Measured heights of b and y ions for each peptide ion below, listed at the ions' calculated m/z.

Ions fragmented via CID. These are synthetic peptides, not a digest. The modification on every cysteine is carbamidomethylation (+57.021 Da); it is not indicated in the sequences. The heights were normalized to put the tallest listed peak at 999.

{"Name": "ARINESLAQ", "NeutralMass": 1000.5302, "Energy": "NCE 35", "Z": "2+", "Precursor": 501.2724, "ms2": [[855.468, 999, "b8"], [784.431, 519, "b7"], [428.238, 410, "b8²⁺"], [218.114, 230, "y2"], [774.399, 160, "y7"], [147.076, 140, "y1"], [418.230, 130, "y4"], [584.315, 130, "b5"], [341.230, 60, "b3"], [671.347, 60, "b6"], [228.146, 50, "b2"], [392.719, 50, "b7²⁺"], [455.272, 50, "b4"], [331.198, 40, "y3"], [547.272, 40, "y5"], [465.754, 30, "y8²⁺"], [661.315, 20, "y6"]]}

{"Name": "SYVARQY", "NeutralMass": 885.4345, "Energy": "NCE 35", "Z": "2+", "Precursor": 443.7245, "ms2": [[636.346, 999, "y5"], [537.278, 579, "y4"], [251.103, 549, "b2"], [350.171, 250, "b3"], [421.208, 180, "b4"], [705.368, 130, "b6"], [182.081, 110, "y1"], [466.241, 110, "y3"], [318.677, 90, "y5²⁺"], [353.188, 50, "b6²⁺"], [577.309, 50, "b5"], [310.140, 30, "y2"], [400.208, 30, "y6²⁺"]]}

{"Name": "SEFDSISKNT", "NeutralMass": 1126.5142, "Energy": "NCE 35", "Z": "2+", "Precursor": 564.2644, "ms2": [[504.735, 999, "b9²⁺"], [894.420, 611, "b8"], [449.235, 458, "y4"], [679.293, 353, "b6"], [911.447, 353, "y8"], [217.082, 317, "b2"], [447.714, 259, "b8²⁺"], [764.378, 259, "y7"], [1008.463, 247, "b9"], [234.108, 223, "y2"], [364.150, 176, "b3"], [456.227, 165, "y8²⁺"], [479.177, 165, "b4"], [520.748, 141, "y9²⁺"], [766.325, 141, "b7"], [649.352, 129, "y6"], [362.203, 106, "y3"]]}

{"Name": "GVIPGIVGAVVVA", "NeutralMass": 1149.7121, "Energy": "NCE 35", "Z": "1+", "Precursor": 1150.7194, "ms2": [[1061.672, 999, "b12"], [962.603, 759, "b11"], [863.535, 450, "b10"], [881.545, 240, "y10"], [693.429, 130, "b8"], [764.466, 90, "b9"], [636.408, 50, "b7"], [994.630, 30, "y11"], [367.234, 10, "b4"], [614.387, 10, "y7"]]}

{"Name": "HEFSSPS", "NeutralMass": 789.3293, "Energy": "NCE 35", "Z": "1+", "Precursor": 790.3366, "ms2": [[588.241, 999, "b5"], [414.177, 300, "b3"], [267.109, 250, "b2"], [501.209, 120, "b4"], [524.235, 120, "y5"], [685.294, 60, "b6"], [290.135, 40, "y3"], [653.278, 30, "y6"]]}

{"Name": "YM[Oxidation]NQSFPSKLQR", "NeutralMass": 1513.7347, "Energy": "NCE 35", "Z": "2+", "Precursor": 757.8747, "ms2": [[728.441, 999, "y6"], [962.542, 350, "y8"], [602.825, 260, "y10²⁺"], [875.510, 250, "y7"], [1204.643, 150, "y10"], [416.262, 110, "y3"], [787.308, 90, "b6"], [676.343, 80, "y11²⁺"], [553.208, 70, "b4"], [1090.600, 70, "y9"], [303.178, 60, "y2"], [311.106, 60, "b2"], [1340.630, 60, "b11"], [544.357, 50, "y4"], [631.389, 50, "y5"], [545.804, 40, "y9²⁺"], [640.240, 40, "b5"], [425.149, 30, "b3"], [1212.572, 30, "b10"], [606.790, 20, "b10²⁺"], [1099.488, 20, "b9"], [481.775, 10, "y8²⁺"], [550.247, 10, "b9²⁺"], [670.819, 10, "b11²⁺"]]}